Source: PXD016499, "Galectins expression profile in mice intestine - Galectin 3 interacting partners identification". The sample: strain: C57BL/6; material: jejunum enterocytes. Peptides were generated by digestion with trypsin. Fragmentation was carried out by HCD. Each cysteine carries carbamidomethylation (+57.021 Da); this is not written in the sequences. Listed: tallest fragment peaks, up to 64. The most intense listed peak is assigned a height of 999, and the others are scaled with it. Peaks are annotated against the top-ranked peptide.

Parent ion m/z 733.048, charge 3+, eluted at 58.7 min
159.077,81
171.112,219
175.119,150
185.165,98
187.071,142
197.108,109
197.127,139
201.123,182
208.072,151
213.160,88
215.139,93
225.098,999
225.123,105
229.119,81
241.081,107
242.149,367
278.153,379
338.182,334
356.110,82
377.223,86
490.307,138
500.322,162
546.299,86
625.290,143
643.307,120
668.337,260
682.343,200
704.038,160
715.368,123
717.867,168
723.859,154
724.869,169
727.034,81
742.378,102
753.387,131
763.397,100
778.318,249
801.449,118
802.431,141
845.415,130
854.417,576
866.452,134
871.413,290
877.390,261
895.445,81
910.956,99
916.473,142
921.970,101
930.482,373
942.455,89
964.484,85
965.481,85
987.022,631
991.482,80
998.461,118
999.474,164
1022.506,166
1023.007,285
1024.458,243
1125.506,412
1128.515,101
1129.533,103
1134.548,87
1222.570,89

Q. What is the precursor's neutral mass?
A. The neutral mass is 2196.122 Da, from (m/z − 1.00728) × 3.

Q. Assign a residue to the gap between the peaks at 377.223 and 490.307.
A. Gap 113.084: leucine or isoleucine (L/I), residue mass 113.084.

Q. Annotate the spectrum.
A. 278.15 -> y2 +MK; 377.22 -> y3 +V; 490.31 -> y4 +L; 763.40 -> y7 +ASD; 802.43 -> y14^2+; 866.45 -> y15^2+ +Q; 930.48 -> y16^2+ +Q; 987.02 -> y17^2+ +I; 704.04 -> y18^3+ +H; 225.10 -> b2 +SH; 338.18 -> b3 +I; 546.30 -> b9^2+; 668.34 -> b11^2+ +ED; 717.87 -> b12^2+ +V; 753.39 -> b13^2+ +A; 854.42 -> b15^2+ +SD; 910.96 -> b16^2+ +L; 921.97 -> y16-17^2+; 845.42 -> b15-18^2+; 727.03 -> p-18^3+; 159.08 -> int(AS); 185.17 -> int(LV-28); 201.12 -> int(VE-28); 213.16 -> int(LV); 229.12 -> int(VE)

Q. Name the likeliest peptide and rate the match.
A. SHIQQLRVEEDVASDLVMK, probability 0.99
Probably co-isolated: GLAVTFVSDENDAK/2 at m/z 733.36, with 171.11 -> b2; 242.15 -> b3; 778.32 -> y7; 877.39 -> y8; 1024.46 -> y9; 1125.51 -> y10